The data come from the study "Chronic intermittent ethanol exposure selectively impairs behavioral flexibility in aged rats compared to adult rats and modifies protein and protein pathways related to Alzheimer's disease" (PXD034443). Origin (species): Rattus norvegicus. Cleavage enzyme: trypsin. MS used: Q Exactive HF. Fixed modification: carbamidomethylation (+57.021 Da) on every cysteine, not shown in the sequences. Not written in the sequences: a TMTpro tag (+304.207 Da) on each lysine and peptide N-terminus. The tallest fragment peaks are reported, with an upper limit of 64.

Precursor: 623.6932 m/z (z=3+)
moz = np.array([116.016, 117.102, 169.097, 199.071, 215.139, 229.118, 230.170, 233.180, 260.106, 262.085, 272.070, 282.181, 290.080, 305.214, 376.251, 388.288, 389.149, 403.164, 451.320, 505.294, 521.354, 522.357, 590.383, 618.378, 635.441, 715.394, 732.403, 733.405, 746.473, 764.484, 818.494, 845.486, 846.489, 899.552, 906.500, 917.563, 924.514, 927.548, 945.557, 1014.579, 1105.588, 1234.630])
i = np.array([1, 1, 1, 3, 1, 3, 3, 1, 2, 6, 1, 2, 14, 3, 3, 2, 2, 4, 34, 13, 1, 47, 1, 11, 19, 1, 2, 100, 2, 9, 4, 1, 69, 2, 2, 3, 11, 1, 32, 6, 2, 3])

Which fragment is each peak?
{"internal ID": 229.118, "internal VC": 260.106, "internal CE-CO": 262.085, "internal CE-H2O": 272.070, "internal CE": 290.080, "whole tag": 305.214, "b1": 376.251, "internal VCE": 389.149, "internal CEL": 403.164, "y1": 451.320, "b2": 505.294, "y2": 522.357, "a3": 590.383, "b3": 618.378, "y3": 635.441, "b4-H2O": 715.394, "b4": 733.405, "y4-H2O": 746.473, "y4": 764.484, "a5": 818.494, "b5": 846.489, "y5-H2O": 906.500, "a6": 917.563, "y5": 924.514, "b6-H2O": 927.548, "b6": 945.557, "b7": 1105.588, "b8": 1234.630}

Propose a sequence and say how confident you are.
AEIDLVCELAK, confident

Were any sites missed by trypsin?
None.

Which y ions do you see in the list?
y1, y2, y3, y4 and y5.